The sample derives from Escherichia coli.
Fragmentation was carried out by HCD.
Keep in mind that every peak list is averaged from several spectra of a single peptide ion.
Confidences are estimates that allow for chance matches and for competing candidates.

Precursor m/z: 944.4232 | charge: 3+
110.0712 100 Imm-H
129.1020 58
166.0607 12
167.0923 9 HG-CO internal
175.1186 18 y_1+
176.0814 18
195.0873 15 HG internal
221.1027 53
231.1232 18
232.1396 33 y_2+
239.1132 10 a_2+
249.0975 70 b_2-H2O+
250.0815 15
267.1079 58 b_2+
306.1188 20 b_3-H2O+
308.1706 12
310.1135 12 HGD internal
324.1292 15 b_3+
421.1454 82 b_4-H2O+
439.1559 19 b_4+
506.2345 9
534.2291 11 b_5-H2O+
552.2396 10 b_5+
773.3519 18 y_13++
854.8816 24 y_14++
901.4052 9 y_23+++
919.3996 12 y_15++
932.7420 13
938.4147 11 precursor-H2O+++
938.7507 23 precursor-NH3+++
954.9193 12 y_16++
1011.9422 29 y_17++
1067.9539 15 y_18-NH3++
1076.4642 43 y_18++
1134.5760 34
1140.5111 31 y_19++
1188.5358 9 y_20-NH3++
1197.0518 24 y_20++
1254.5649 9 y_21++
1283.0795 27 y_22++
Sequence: EHGDLKENAEYHAAREQQGFC[+57.0215]EGR
Match confidence: 99%
Theoretical neutral mass: 2830.2478 Da
Explained intensity: 76%
Backbone bonds with an ion: 13 of 23
Species: Escherichia coli
Order not fixed by the main ion series: H12-E22